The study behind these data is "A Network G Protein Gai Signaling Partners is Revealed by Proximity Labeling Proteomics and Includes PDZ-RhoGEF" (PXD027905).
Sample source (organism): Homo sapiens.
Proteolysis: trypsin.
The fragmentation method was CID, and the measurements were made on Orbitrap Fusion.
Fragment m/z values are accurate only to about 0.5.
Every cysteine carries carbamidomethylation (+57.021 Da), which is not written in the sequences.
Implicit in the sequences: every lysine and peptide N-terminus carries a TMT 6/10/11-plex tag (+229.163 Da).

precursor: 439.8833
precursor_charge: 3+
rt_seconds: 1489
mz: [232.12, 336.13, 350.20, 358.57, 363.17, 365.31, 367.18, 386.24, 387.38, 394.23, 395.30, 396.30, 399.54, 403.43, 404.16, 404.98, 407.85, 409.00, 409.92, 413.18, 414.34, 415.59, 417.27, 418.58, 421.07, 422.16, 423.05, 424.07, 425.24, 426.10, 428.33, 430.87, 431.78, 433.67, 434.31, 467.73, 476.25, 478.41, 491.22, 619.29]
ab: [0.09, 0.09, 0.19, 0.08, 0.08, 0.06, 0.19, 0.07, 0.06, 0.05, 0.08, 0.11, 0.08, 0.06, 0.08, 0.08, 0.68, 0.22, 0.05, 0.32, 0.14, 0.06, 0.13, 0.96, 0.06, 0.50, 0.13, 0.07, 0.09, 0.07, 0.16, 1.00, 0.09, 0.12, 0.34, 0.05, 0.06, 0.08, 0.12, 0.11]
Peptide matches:
* HM[+15.9949]GQQQMGR (firm, 99%)
PTMs: oxidation on M2; Monoisotopic mass: 1316.6281 Da; Precursor mass error: +0.0 ppm; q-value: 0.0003; Source protein: Cell surface hyaluronidase CEMIP2 (CEMIP2, Q9UHN6); Protein's organism: Homo sapiens; Stretches of unproven order: M2-Q4, G8-R9
Explained peaks:
232.12,y2
350.20,b4++
363.17,y3
367.18,b1
476.25,y8++
478.41,b6++
491.22,y4
619.29,y5